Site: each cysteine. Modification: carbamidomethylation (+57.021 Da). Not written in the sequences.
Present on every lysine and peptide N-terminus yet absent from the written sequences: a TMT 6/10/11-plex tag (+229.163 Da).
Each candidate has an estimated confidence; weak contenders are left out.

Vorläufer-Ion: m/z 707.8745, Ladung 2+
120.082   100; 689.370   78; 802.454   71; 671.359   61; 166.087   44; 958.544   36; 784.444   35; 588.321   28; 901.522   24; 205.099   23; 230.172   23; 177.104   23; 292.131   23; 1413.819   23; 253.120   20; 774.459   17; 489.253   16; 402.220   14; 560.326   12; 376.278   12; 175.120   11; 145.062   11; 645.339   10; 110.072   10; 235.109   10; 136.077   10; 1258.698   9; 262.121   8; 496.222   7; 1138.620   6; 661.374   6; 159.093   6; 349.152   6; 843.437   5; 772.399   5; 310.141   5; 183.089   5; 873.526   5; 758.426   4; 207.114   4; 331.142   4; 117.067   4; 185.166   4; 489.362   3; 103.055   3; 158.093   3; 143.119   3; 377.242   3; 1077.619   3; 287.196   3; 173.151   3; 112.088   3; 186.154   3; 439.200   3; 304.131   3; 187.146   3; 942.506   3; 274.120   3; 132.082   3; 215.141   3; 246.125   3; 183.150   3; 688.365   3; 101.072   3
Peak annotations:
ion	m/z
immonium F	120.082
b5	689.370
b6	802.454
b5-18	671.359
y1	166.087
b8	958.544
b6-18	784.444
b4	588.321
b7	901.522
int. GF	205.099
tag ion	230.172
int. GF-28	177.104
y3-18	292.131
y2	253.120
a6	774.459
b3	489.253
b2	402.220
a4	560.326
int. GS	145.062
y2-18	235.109
int. GFG	262.121
y5-18	496.222
a5	661.374
int. GFGS	349.152
y3	310.141
a7	873.526
int. GS-28	117.067
b1	287.196
y4-18	439.200
int. TL-28	187.146
int. TL	215.141
Likeliest peptide: GDSVTLVGFGSF
Match confidence: very high, 99%
PTMs: only the fixed ones; Elemental formula: C62[13C]4H100N13[15N]O20; Monoisotopic mass: 1413.7343 Da; Precursor mass error: +0.1 ppm; From protein: DNA-binding protein HU family (hupB3, Q0K1U9); Protein positions: 39-50; Species: Cupriavidus necator; Precursor neutral mass: 1413.734 Da; Cleavage: one end was not made by the enzyme; Order taken from the database: none

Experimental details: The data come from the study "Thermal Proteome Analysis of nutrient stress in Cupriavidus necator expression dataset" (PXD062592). organism=Cupriavidus necator H16. Conditions of this sample: strain: H16; material: cells. Peptides were produced with trypsin as the protease. Acquisition instrument: Q Exactive. Charge deconvolution was applied to those fragments whose charge was readable.